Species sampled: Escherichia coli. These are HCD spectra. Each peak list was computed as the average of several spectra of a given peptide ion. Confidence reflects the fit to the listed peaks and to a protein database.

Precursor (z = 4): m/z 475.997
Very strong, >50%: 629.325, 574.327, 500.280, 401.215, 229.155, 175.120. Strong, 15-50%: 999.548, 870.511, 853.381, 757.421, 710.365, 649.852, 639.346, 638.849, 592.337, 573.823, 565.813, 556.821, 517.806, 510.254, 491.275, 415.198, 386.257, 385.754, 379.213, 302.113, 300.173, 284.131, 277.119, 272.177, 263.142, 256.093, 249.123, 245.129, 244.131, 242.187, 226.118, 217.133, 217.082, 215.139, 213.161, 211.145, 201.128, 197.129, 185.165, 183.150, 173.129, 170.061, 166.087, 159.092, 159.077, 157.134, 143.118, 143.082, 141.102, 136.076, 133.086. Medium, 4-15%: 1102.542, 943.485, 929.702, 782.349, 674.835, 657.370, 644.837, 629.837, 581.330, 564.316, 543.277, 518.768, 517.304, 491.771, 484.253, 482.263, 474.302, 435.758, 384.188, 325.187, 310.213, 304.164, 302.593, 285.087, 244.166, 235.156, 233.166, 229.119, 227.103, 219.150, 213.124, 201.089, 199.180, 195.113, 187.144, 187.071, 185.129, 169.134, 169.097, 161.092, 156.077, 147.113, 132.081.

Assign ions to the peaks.
imm(W) 159.092; y1+ 175.120; a2+ 272.177; b2+ 300.173; y2+ 304.164; y6++ 379.213; y3-NH3+ 384.188; y3+ 401.215; b3+ 415.198; y7++ 435.758; y8-H2O++ 491.275; y8-NH3++ 491.771; y4+ 500.280; y9++ 556.821; y10++ 592.337; y5+ 629.325; y11++ 649.852; y6+ 757.421; y7+ 870.511; y8+ 999.548

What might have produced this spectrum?
IWDSTDALELKEVPER
Assignment confidence: very strong, 99%

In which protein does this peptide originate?
Dihydrolipoyl dehydrogenase (lpdA, P0A9P0), residues 162 to 177.